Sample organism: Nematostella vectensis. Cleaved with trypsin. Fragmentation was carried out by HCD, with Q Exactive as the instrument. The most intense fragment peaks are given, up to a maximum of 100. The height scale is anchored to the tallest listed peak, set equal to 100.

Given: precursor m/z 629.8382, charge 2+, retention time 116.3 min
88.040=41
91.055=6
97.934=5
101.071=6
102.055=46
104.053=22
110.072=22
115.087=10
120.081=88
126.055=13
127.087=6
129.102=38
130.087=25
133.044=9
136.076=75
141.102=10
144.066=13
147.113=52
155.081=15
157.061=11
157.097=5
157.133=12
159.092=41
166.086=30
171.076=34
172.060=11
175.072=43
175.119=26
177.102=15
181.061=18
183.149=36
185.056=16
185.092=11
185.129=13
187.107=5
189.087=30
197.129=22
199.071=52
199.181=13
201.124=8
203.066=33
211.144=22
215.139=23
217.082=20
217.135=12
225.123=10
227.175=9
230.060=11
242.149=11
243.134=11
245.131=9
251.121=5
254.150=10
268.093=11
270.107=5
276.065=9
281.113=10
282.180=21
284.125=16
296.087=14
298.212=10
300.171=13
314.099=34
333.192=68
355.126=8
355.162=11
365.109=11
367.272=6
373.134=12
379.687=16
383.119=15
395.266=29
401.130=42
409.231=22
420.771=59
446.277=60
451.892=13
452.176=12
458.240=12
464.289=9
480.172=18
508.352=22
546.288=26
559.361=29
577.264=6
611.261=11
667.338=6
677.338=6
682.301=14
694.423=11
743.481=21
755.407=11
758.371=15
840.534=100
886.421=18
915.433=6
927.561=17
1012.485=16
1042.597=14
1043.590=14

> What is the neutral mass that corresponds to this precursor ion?
A neutral mass of 1257.662 Da follows from (m/z − 1.00728) × 2.

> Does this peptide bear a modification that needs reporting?
The answer is no.

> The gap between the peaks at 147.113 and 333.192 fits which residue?
Taking the difference yields 186.079, in agreement with tryptophan (W), residue mass 186.079.

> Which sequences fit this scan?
{"ESDSPLAILWK": 0.99}

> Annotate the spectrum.
y1+ = 147.113, y2+ = 333.192, y3+ = 446.277, y4+ = 559.361, y6+ = 743.481, y7+ = 840.534, y7++ = 420.771, y8+ = 927.561, y8++ = 464.289, y9+ = 1042.597, b2+ = 217.082, y1-H2O+ = 129.102, y1-NH3+ = 130.087, b2-H2O+ = 199.071, b3-H2O+ = 314.099, b4-H2O+ = 401.130, b6-H2O+ = 611.261, b7-H2O+ = 682.301, a1+ = 102.055, a2+ = 189.087, PLA internal = 282.180, LAI internal = 298.212, PLAI internal = 395.266, PLAIL internal = 508.352, imm. D = 88.040, imm. W = 159.092

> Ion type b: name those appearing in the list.
b2.

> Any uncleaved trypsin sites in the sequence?
No.